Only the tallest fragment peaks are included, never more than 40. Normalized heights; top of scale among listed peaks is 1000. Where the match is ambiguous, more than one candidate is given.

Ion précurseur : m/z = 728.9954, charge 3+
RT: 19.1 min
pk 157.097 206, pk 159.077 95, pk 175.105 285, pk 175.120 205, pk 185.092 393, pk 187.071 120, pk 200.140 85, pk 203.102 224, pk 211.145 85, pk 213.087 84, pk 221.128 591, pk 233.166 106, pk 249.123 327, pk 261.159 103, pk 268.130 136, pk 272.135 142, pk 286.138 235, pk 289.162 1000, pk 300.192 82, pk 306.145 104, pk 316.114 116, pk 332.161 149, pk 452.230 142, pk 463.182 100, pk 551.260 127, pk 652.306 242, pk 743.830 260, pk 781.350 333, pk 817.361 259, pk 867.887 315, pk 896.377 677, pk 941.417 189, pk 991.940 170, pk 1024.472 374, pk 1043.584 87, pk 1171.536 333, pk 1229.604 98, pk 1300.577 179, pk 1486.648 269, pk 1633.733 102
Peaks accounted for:
175.120 → y1 +R
289.162 → y2 +N
551.260 → y4 +FD
652.306 → y5 +T
781.350 → y6 +E
896.377 → y7 +D
1024.472 → y8 +K
1171.536 → y9 +F
1300.577 → y10 +E
1486.648 → y12 +GE
743.830 → y12^2
1633.733 → y13 +F
817.361 → y13^2
867.887 → y14^2 +T
941.417 → y15^2 +F
991.940 → y16^2 +T
203.102 → b2 +TT
272.135 → y2-17
185.092 → b2-18
286.138 → b3-18
175.105 → a2
159.077 → int. GE-28
187.071 → int. GE
221.128 → int. TF-28
249.123 → int. TF
306.145 → int. TFG
316.114 → int. GEE
463.182 → int. FGEE
Ranking:
  TTTFTFGEEFKDETFDNR: 99%
Formula: C97H137N23O35
Calculated monoisotopic mass: 2183.9647 Da
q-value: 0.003
Stretches of unproven order: G7-E8, F15-D16

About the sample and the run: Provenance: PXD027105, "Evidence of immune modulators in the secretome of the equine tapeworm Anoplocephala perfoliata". Sample conditions: organism: Anoplocephala perfoliata; material: excretory-secretory products (culture supernatant of adult worms); medium: supplemented DMEM; time: 5 h in vitro maintenance. Digestion: trypsin. Instrument: Q Exactive HF.